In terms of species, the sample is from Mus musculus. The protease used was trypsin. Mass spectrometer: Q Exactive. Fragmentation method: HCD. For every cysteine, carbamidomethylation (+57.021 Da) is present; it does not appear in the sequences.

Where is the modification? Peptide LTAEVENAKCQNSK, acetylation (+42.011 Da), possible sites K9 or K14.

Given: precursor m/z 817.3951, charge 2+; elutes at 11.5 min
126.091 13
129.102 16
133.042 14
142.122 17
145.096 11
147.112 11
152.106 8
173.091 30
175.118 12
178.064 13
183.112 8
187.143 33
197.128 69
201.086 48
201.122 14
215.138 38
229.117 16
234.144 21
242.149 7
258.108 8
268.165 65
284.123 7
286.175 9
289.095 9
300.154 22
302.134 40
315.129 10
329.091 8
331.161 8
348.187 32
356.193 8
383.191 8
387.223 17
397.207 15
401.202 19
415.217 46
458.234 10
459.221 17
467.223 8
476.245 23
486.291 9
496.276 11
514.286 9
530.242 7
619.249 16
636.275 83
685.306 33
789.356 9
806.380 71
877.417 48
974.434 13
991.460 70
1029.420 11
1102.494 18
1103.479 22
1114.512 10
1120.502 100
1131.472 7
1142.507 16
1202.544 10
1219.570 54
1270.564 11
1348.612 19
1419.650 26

The modification lies on K9, hence LTAEVENAK[Acetyl]CQNSK. A modification at K9 accounts for y3 at 348.187, y4 at 476.245 and y5 at 636.275, whereas one at K14 does not.

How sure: 0.90
Annotation:
126.091,immonium K(ac)-NH3
129.102,y1-H2O
133.042,immonium C(cam)
145.096,TA-CO internal
147.112,y1
173.091,TA internal
187.143,a2
197.128,b2-H2O
201.086,AE internal
201.122,EV-CO internal
215.138,b2
229.117,EV internal
234.144,y2
242.149,AK[Acetyl] internal
268.165,b3-H2O
284.123,TAE-H2O internal
286.175,b3
289.095,CQ internal
300.154,AEV internal
302.134,TAE internal
315.129,ENA internal
331.161,y3-NH3
348.187,y3
356.193,NAK[Acetyl] internal
387.223,a4
397.207,b4-H2O
401.202,TAEV internal
415.217,b4
458.234,y4-H2O
459.221,y4-NH3
476.245,y4
486.291,a5
496.276,b5-H2O
514.286,b5
619.249,y5-NH3
636.275,y5
789.356,y6-NH3
806.380,y6
877.417,y7
974.434,y8-NH3
991.460,y8
1102.494,y9-H2O
1103.479,y9-NH3
1120.502,y9
1202.544,y10-NH3
1219.570,y10
1348.612,y11
1419.650,y12